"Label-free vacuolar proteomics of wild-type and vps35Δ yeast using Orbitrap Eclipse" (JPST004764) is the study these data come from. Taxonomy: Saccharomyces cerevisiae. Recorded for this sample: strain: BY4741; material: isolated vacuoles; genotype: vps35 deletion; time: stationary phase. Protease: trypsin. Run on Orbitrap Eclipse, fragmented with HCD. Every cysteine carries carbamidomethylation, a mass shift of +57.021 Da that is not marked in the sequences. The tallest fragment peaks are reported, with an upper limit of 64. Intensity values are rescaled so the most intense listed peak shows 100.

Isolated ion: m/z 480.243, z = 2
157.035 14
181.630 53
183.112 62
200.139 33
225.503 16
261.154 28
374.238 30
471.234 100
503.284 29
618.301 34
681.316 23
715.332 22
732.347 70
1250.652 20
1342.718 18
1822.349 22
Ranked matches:
  QVNDELNK | 0.99
Bond coverage: 5 of 7; Source protein: V-type proton ATPase subunit E (VMA4, P22203); Precursor neutral mass: 958.471 Da; Stretches of unproven order: Q1-V2, N7-K8
Fragment annotation: a2 200.139, y2 261.154, y3 374.238, precursor-H2O^2+ 471.234, y4 503.284, y5 618.301, b6-H2O 681.316, y6 732.347